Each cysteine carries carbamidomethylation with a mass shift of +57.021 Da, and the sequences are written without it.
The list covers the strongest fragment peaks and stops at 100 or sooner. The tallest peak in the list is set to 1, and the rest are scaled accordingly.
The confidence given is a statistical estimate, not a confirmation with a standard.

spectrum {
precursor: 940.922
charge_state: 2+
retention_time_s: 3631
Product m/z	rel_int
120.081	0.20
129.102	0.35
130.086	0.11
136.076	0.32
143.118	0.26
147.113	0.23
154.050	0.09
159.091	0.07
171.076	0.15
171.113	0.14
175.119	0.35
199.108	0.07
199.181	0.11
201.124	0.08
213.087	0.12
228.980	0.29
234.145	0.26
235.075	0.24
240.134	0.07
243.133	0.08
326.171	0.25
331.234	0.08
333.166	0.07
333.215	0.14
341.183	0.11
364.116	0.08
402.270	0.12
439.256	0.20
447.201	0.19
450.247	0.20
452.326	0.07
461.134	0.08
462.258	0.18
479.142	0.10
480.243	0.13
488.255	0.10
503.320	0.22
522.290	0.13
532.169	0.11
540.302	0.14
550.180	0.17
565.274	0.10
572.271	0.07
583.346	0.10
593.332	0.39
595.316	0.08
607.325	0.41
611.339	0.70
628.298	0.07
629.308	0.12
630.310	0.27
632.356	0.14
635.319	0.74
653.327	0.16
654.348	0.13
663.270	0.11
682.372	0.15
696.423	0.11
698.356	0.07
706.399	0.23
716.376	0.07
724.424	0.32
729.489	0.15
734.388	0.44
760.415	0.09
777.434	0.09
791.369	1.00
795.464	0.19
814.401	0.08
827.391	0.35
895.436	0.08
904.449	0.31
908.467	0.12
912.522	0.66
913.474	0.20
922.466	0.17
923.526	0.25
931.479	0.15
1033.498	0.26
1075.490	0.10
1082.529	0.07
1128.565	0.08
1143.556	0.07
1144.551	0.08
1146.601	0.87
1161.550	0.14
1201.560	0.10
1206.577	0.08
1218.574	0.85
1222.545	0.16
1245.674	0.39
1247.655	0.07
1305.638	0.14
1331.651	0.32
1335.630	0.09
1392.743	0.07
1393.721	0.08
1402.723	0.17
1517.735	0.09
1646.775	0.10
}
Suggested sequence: unassigned

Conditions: Proteins were cut into peptides with trypsin. Note that the data were acquired on Orbitrap Exploris 480 with HCD fragmentation.